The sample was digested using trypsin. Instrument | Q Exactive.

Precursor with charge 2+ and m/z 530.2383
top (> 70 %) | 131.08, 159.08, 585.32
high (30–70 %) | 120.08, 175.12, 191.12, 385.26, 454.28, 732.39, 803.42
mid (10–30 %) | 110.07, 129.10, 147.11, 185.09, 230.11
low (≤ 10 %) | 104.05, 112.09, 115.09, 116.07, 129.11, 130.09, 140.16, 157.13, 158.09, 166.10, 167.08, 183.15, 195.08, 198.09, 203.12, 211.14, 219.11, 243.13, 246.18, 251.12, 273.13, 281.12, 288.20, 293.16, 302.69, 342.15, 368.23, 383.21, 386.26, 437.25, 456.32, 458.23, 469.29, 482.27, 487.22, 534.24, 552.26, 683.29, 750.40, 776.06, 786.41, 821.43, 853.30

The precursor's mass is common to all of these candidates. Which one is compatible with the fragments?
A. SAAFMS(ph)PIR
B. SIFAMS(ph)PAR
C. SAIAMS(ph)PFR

Answer: A, SAAFMS(ph)PIR.

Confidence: near certain
Fragment matches: 131.08 = a2, 159.08 = b2, 585.32 = y5-H3PO4, 120.08 = Imm-F, 803.42 = y7-H3PO4, 385.26 = y3, 732.39 = y6-H3PO4, 191.12 = internal-AF-CO, 175.12 = y1, 454.28 = y4-H3PO4, 230.11 = b3, 219.11 = internal-AF, 293.16 = y5-H3PO4^2, 112.09 = Imm-R-NH3, 683.29 = y5, 104.05 = Imm-M, 158.09 = y1-NH3, 183.15 = internal-PI-CO, 342.15 = y5^2, 552.26 = y4, 211.14 = internal-PI, 534.24 = y4-H2O, 368.23 = y3-NH3, 288.20 = y2, 129.11 = Imm-R